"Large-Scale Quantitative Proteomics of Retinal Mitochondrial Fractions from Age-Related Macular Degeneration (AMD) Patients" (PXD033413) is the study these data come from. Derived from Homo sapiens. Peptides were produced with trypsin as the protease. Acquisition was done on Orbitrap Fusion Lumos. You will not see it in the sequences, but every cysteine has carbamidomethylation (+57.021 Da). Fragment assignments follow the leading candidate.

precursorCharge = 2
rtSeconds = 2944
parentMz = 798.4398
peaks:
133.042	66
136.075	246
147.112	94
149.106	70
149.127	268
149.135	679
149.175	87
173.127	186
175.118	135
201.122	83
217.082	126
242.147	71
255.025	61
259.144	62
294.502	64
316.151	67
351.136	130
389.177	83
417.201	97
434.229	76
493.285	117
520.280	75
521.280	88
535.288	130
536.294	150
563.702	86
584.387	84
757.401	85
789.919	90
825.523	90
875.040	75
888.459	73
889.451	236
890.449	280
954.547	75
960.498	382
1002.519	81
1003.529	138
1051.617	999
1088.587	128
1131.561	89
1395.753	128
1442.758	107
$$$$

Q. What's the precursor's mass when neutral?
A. The value is 1594.865 Da, the product of (m/z − 1.00728) and 2.

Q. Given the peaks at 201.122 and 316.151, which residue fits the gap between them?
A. With a residue mass of 115.027, aspartate (D) matches the gap of 115.029.

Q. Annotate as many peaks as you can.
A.
mz,ion
147.112,y1
584.387,y5
825.523,y7
1051.617,y9
1395.753,y12
201.122,b2
316.151,b3
417.201,b4
173.127,a2
789.919,precursor-NH3²⁺

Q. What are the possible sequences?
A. SLDTQPEQLALRPK - 99%

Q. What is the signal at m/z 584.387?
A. Ion y5 is the peak at m/z 584.387: the last 5 residues (ALRPK), charge 1+.

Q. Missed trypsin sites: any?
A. None present.

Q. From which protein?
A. Apoptosis-inducing factor 3 (AIFM3, Q96NN9), residues 241 to 254.

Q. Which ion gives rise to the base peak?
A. The peak at m/z 1051.617 comes from y9, that is, the last 9 residues (PEQLALRPK), charge 1+.